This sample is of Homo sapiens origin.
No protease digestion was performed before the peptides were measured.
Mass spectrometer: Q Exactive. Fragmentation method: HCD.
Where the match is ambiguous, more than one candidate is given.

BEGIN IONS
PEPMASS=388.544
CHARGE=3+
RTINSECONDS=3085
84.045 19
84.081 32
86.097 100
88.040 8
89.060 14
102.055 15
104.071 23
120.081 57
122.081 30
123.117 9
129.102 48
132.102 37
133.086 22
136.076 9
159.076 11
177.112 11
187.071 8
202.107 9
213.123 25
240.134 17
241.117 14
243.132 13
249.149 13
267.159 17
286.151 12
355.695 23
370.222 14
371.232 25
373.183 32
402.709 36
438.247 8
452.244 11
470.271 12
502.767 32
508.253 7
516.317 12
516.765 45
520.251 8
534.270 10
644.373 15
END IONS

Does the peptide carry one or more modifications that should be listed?
No, none.

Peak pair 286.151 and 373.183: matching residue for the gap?
Gap: 87.032 | Match: serine (S) | Residue mass: 87.032

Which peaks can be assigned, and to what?
132.10 is y(1), 516.32 is y(4), 644.37 is y(5), 286.15 is b(2), 373.18 is b(3), 520.25 is b(4), 402.71 is b(6)²⁺, 452.24 is b(7)²⁺, 516.77 is b(8)²⁺, 243.13 is y(2)-H2O, 508.25 is b(8)-NH3²⁺, 84.05 is E-H2O immonium, 86.10 is L/I immonium, 102.06 is E immonium, 120.08 is F immonium

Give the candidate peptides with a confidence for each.
RESFQRVEL
Confidence: 0.99

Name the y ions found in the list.
y1, y4 and y5.

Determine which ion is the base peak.
m/z 86.097 is L/I immonium: the immonium ion of leucine or isoleucine.